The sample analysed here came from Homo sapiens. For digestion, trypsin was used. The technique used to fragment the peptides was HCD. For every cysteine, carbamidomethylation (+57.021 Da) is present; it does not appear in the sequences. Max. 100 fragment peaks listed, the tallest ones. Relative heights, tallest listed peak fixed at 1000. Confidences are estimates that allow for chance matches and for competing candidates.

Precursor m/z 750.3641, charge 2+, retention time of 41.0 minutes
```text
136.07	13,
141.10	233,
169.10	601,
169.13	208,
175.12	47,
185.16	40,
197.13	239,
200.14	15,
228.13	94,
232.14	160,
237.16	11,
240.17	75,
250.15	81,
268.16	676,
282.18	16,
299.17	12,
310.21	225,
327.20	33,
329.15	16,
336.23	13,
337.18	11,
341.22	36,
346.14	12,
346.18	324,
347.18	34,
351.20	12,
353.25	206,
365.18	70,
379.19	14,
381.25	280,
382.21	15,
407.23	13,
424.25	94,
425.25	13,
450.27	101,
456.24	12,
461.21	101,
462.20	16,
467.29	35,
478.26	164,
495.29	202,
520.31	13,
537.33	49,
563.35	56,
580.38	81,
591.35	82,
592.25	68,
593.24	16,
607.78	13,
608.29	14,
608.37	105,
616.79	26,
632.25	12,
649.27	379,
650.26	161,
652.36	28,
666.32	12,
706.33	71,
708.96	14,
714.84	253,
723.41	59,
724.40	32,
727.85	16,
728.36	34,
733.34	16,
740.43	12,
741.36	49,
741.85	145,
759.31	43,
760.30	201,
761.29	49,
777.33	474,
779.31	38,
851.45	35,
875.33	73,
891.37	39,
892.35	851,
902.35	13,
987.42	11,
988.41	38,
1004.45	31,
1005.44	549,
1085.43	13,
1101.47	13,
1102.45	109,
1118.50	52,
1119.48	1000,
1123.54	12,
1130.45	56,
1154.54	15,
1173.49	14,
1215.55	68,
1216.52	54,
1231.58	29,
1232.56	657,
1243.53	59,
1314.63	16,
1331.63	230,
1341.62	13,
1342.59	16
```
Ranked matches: {"APVLNLN[+0.9840]QGMDNGR": "99%"}
Modifications: deamidation on N7; Chemical formula: C61H102N20O22S; Matched intensity: 88%; Cleavages seen: 13 of 13; Observed mass: 1498.714 Da
Ions assigned: 1119.48: y10, 892.35: y8, 268.16: b3, 1232.56: y11, 169.10: b2, 1005.44: y9, 777.33: y7, 649.27: y6, 346.18: y3, 381.25: b4, 714.84: y13++, 197.13: int PV, 141.10: a2, 1331.63: y12, 310.21: int PVL, 169.13: int PV-CO, 353.25: a4, 495.29: b5, 760.30: y7-NH3, 478.26: b5-NH3, 232.14: y2, 741.85: prec-NH3++, 1102.45: y10-NH3, 608.37: b6, 461.21: y4, 424.25: int PVLN, 228.13: int LN, 591.35: b6-NH3, 580.38: a6, 250.15: b3-H2O, 240.17: a3, 875.33: y8-NH3, 706.33: y13-NH3++, 1215.55: y11-NH3, 592.25: y5, 741.36: prec-H2O++, 537.33: int PVLNL, 175.12: y1, 759.31: y7-H2O, 988.41: y9-NH3, 341.22: int LNL, 467.29: a5, 851.45: b8, 327.20: int VLN, 652.36: int PVLNLN[+0.9840], 616.79: y11++, 329.15: y3-NH3, 200.14: int LN-CO, 1154.54: b11, 607.78: y11-H2O++, 1101.47: y10-H2O, 456.24: int LNLN[+0.9840], 632.25: y6-NH3, 666.32: y12++, 987.42: y9-H2O